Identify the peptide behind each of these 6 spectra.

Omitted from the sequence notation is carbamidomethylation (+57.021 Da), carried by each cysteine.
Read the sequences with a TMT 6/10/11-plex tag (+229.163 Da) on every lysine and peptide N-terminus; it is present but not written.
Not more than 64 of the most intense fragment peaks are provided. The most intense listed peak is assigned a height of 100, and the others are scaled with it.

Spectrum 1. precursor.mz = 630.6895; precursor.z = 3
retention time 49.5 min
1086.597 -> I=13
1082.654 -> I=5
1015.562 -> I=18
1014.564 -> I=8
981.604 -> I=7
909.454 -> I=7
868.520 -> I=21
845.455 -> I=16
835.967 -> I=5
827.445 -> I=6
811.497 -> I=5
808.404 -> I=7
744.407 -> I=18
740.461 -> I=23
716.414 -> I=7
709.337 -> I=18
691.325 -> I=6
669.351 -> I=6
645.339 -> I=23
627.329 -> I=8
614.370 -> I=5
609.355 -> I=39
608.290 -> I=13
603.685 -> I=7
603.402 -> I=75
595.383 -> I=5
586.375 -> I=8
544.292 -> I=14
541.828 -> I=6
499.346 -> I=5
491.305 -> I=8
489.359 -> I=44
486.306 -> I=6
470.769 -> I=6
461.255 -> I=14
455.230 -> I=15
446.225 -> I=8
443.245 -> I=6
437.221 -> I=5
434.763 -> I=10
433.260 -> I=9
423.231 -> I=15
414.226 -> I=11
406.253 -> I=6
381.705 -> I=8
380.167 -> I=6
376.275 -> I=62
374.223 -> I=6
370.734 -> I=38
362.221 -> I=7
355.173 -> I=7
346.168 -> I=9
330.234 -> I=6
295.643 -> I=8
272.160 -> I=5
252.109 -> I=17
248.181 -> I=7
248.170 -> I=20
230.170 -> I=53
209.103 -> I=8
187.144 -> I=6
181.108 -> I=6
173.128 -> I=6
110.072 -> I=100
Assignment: GSSM[Oxidation]TVTLGAHNIK
Conf.: near certain
Lower-ranked matches: n/a
Mods: oxidation on M4
Elemental formula: C75[13C]8H142N20[15N]2O25S
Bond coverage: 12 of 13
From protein: Granzyme C (Gzmc, P08882)
Location: 68-81
Fragment assignments:
110.072: imm. H
181.108: internal AH-28
209.103: internal AH
230.170: tag ion
252.109: internal HN
272.160: internal TLG
362.221: y4-17^2+
370.734: y4^2+
374.223: b2
376.275: y1
380.167: internal GAHN
406.253: y5^2+
433.260: a3
434.763: y6^2+
443.245: b3-18
461.255: b3
489.359: y2
491.305: y7^2+
541.828: y8^2+
544.292: b4-64
586.375: y3-17
603.402: y3
608.290: b4
609.355: precursor-64^3+
645.339: b5-64
691.325: b5-18
709.337: b5
740.461: y4
744.407: b6-64
808.404: b6
811.497: y5
845.455: b7-64
868.520: y6
909.454: b7
981.604: y7
1015.562: b9-64
1082.654: y8
1086.597: b10-64

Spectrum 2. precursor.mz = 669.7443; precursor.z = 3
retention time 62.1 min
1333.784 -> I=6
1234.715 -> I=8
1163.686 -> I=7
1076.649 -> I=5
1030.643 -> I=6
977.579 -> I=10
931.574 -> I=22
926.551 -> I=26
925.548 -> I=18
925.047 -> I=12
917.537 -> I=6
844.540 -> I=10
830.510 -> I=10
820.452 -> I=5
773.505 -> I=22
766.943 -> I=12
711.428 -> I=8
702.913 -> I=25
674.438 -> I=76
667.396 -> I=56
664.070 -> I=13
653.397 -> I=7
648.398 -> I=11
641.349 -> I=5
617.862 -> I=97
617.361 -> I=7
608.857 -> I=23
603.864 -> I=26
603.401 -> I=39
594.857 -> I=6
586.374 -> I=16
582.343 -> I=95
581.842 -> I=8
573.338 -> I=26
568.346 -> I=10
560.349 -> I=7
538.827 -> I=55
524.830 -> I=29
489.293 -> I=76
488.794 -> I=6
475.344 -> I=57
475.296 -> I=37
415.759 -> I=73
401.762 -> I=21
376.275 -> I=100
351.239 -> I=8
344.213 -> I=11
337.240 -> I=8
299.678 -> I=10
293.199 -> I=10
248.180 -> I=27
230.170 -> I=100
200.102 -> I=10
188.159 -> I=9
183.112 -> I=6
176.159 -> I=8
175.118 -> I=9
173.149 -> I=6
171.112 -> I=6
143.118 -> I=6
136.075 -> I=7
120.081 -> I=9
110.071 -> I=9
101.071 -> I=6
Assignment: NKEFVSAVAQVK
Conf.: near certain
Lower-ranked matches: n/a
Mods: only the fixed ones
Elemental formula: C83[13C]12H158N19[15N]3O24
Bond coverage: 11 of 11
From protein: FRY like transcription coactivator (Fryl, F8VQ05)
Location: 2908-2919
Fragment assignments:
101.071: imm. Q
120.081: imm. F
143.118: internal AV-28
171.112: internal AV
200.102: internal AQ
230.170: tag ion
344.213: b1
351.239: b2^2+
376.275: y1
415.759: b3^2+
475.344: y2
489.293: b4^2+
538.827: b5^2+
573.338: b6-18^2+
582.343: b6^2+
586.374: y3-17
603.401: y3
608.857: b7-18^2+
617.862: b7^2+
664.070: precursor-17^3+
667.396: b8^2+
674.438: y4
702.913: b9^2+
766.943: b10^2+
773.505: y5
830.510: b3
844.540: y6
931.574: y7
977.579: b4
1030.643: y8
1076.649: b5
1163.686: b6
1234.715: b7
1333.784: b8

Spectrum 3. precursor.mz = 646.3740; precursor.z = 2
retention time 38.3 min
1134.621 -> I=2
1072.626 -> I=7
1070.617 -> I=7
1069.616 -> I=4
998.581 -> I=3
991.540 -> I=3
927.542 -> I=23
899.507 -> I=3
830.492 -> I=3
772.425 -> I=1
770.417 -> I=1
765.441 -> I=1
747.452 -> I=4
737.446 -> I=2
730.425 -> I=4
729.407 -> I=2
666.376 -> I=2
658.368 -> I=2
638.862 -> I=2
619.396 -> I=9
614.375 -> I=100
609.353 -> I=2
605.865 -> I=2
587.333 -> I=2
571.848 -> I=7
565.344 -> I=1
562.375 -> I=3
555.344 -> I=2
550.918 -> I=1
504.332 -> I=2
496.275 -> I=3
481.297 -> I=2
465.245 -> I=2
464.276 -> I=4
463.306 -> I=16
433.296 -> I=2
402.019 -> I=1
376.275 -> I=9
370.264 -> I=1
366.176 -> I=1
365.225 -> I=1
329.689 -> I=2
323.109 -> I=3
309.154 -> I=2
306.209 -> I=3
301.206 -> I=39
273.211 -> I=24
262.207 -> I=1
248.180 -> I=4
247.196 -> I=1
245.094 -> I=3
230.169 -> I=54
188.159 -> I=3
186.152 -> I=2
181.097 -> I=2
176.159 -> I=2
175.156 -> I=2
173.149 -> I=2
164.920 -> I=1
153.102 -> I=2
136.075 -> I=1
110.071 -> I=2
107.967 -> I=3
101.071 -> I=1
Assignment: APM[Oxidation]QGVSK
Conf.: near certain
Lower-ranked matches: n/a
Mods: oxidation on M3
Elemental formula: C50[13C]8H100N12[15N]2O16S
Bond coverage: 6 of 7
From protein: Cilia- and flagella-associated protein 418 (Cfap418, Q3UJP5)
Location: 97-104
Fragment assignments:
101.071: imm. Q
230.169: tag ion
273.211: a1
301.206: b1
365.225: y5-18^2+
370.264: a2
376.275: y1
463.306: y2
464.276: y7-64^2+
481.297: b3-64
496.275: y7^2+
562.375: y3
609.353: b4-64
614.375: precursor-64^2+
619.396: y4
666.376: b5-64
730.425: y5-17
747.452: y5
765.441: b6-64
830.492: y6-64
927.542: y7-64
991.540: y7

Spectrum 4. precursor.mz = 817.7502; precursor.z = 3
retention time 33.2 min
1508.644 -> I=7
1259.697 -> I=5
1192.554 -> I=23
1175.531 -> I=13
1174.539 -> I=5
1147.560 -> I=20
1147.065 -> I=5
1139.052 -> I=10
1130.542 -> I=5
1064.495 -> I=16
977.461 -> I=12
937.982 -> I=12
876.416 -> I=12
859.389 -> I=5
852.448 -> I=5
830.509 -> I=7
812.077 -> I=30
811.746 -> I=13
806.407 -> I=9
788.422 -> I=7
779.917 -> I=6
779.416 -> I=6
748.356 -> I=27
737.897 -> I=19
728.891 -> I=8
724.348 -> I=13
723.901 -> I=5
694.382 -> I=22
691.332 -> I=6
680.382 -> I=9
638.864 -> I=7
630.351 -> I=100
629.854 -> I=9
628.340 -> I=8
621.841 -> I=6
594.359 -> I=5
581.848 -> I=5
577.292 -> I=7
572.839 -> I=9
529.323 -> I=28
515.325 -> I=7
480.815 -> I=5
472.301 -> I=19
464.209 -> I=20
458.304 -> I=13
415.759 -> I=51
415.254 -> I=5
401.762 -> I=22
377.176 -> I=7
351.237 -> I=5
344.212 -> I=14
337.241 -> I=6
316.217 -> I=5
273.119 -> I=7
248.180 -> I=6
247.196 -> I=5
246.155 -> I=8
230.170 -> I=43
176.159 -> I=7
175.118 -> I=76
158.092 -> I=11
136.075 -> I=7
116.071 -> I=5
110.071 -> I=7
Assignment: NKEINSDQSTQGNISSDR
Conf.: near certain
Lower-ranked matches: n/a
Mods: only the fixed ones
Elemental formula: C93[13C]8H169N29[15N]2O39
Bond coverage: 16 of 17
From protein: Sister chromatid cohesion protein PDS5 homolog A (Pds5a, Q6A026)
Location: 1217-1234
Fragment assignments:
158.092: y1-17
175.118: y1
230.170: tag ion
273.119: y2-17
316.217: a1
344.212: b1
351.237: b2^2+
377.176: y3
415.759: b3^2+
464.209: y4
472.301: b4^2+
529.323: b5^2+
572.839: b6^2+
577.292: y5
621.841: b7-17^2+
630.351: b7^2+
691.332: y6
694.382: b8^2+
728.891: b9-18^2+
737.897: b9^2+
748.356: y7
779.416: b10-18^2+
779.917: b10-18^2+ 13C
788.422: b10^2+
811.746: precursor-18^3+
812.077: precursor-17^3+
830.509: b3
852.448: b11^2+
859.389: y8-17
876.416: y8
937.982: b13^2+
977.461: y9
1064.495: y10
1174.539: y11-18
1175.531: y11-17
1192.554: y11
1259.697: b7
1508.644: y14

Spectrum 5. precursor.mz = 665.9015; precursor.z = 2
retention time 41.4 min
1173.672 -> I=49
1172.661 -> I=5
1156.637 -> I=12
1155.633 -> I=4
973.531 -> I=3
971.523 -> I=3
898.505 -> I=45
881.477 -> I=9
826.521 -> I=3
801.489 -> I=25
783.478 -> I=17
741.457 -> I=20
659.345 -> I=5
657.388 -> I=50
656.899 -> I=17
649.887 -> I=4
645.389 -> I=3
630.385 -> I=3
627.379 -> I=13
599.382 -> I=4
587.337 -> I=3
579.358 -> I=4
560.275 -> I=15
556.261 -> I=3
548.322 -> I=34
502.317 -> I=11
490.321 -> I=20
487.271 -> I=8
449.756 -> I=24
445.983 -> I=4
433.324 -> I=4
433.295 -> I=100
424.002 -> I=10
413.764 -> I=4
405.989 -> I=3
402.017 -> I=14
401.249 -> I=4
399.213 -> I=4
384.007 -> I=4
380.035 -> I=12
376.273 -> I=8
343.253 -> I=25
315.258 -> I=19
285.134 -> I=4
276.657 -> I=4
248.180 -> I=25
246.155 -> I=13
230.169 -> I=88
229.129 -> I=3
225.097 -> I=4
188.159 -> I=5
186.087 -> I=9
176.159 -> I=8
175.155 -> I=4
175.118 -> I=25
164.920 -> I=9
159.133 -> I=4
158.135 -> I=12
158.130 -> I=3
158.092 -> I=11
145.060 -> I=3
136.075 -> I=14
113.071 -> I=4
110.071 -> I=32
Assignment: IFHRDGK
Conf.: very likely
Lower-ranked matches: n/a
Mods: only the fixed ones
Elemental formula: C55[13C]8H101N15[15N]2O14
Bond coverage: 6 of 6
From protein: Phosphatidylinositol 3-kinase regulatory subunit alpha (Pik3r1, P26450)
Location: 383-389
Fragment assignments:
110.071: imm. H
230.169: tag ion
285.134: internal FH
315.258: a1
343.253: b1
376.273: y1
433.295: y2
449.756: b5^2+
490.321: b2
548.322: y3
556.261: internal FHRD
599.382: a3
627.379: b3
656.899: precursor-18^2+
657.388: precursor-17^2+
783.478: b4
881.477: b5-17
898.505: b5
971.523: y6-17

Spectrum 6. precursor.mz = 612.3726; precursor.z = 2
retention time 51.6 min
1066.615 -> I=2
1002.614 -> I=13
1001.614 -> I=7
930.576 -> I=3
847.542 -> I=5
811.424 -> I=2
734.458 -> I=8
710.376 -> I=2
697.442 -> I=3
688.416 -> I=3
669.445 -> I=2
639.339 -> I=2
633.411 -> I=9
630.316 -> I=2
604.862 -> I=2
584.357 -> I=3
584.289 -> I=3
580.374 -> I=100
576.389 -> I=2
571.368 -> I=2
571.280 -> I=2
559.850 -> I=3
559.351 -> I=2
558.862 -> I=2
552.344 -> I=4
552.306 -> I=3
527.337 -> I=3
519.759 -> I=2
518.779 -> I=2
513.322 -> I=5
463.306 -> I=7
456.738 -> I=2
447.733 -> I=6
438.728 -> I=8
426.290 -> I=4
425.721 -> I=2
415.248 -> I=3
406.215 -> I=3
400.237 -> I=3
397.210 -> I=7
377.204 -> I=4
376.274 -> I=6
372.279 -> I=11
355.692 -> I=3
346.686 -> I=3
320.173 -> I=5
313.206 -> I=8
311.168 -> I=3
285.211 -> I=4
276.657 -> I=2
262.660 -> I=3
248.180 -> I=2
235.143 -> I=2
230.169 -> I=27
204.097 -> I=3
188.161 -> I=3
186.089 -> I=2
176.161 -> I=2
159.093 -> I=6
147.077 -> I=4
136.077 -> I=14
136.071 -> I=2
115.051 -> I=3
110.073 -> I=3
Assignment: M[Oxidation]ITGLSK
Conf.: very likely
Lower-ranked matches: n/a
Mods: oxidation on M1
Elemental formula: C48[13C]8H100N10[15N]2O15S
Bond coverage: 6 of 6
From protein: DNA replication licensing factor MCM2 (Mcm2, P97310)
Location: 463-469
Fragment assignments:
230.169: tag ion
376.274: y1
377.204: b1
426.290: b2-64
463.306: y2
527.337: b3-64
576.389: y3
580.374: precursor-64^2+
584.357: b4-64
633.411: y4
697.442: b5-64
734.458: y5
847.542: y6

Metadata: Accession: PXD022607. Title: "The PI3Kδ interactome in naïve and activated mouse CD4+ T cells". The origin of the sample is Mus musculus. Sample conditions: material: CD4+ T cell blasts; extract: streptavidin affinity purification; mixed: p110δ-AviTag vs control pull-down, unstimulated vs TCR-stimulated. The peptides result from digestion with trypsin. Acquisition details: instrument Q Exactive Plus, fragmentation HCD.